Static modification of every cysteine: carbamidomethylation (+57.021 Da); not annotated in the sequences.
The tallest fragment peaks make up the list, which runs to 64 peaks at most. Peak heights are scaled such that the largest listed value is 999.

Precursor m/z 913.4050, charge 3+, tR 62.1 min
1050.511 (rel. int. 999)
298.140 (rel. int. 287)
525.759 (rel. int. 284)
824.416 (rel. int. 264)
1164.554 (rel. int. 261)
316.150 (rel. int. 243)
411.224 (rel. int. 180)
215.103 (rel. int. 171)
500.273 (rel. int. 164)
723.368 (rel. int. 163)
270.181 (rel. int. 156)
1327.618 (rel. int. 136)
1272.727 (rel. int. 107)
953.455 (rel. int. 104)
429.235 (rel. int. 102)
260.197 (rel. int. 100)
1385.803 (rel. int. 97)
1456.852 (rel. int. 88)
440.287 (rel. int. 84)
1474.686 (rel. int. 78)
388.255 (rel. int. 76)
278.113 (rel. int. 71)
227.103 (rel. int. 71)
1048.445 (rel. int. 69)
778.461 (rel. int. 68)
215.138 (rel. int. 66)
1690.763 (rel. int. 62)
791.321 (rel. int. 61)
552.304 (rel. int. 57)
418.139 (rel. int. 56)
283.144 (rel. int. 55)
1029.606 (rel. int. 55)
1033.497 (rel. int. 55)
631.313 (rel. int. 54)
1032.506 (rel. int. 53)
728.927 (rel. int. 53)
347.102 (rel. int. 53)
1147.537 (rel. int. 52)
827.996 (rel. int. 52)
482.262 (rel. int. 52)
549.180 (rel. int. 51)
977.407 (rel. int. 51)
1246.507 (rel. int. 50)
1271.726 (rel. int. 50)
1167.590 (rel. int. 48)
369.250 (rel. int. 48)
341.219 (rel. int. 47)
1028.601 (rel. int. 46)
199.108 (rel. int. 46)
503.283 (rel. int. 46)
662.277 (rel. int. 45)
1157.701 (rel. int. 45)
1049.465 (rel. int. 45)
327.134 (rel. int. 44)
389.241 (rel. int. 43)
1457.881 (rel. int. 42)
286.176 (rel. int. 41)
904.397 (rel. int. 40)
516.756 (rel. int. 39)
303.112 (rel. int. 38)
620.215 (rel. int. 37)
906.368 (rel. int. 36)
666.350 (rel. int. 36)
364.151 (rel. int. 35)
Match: DVTLAMDCAASEFYNPETGNYELK
Estimated confidence: 0.99
Mods: only the fixed ones; Elemental formula: C118H176N28O43S2; Calculated mass: 2737.1887 Da; Share of listed intensity explained: 76%; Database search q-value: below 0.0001; Species: Photorhabdus laumondii; Measured neutral mass: 2737.193 Da; Order not fixed by the main ion series: D1-V2, D7-C8, S11-E12, L23-K24
Fragment matches:
y9+ 1050.51
b3-H2O+ 298.14
y9++ 525.76
y7+ 824.42
y10+ 1164.55
b3+ 316.15
b4-H2O+ 411.22
b2+ 215.10
b5+ 500.27
y6+ 723.37
y11+ 1327.62
y8+ 953.46
b4+ 429.24
y2+ 260.20
y12+ 1474.69
internal-YN 278.11
internal-PE 227.10
b10+ 1048.45
internal-TL 215.14
y14+ 1690.76
y4+ 552.30
internal-DCAA 418.14
y9-H2O+ iso1 1033.50
b6+ 631.31
y9-H2O+ 1032.51
internal-DCA 347.10
y10-NH3+ 1147.54
b5-H2O+ 482.26
b9+ 977.41
b12-H2O+ 1246.51
internal-PE-CO 199.11
internal-PETGNY 662.28
b10+ iso1 1049.47
y3+ 389.24
internal-TLA 286.18
y9-H2O++ 516.76
internal-CAA 303.11
b8+ 906.37
y5+ 666.35
internal-SEF 364.15
Probably co-isolated: GIVVAIDKDVVLVDAGLK/2 at m/z 912.55, with b3+ 270.18, b4+ 369.25, y4+ 388.26, b5+ 440.29, y5+ 503.28, y10+ 1028.60, y12+ 1271.73

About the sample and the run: Sample from Photorhabdus laumondii. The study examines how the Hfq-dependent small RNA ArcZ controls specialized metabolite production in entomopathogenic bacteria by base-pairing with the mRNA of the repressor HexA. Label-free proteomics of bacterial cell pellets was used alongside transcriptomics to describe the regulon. Cell pellets lysed in deoxycholate buffer, reduced with TCEP, alkylated with chloroacetamide, trypsin digested, desalted on C18 spin columns; nanoLC C18 30 min gradient on Q Exactive Plus, label-free quantification. Proteins were proteolysed with trypsin.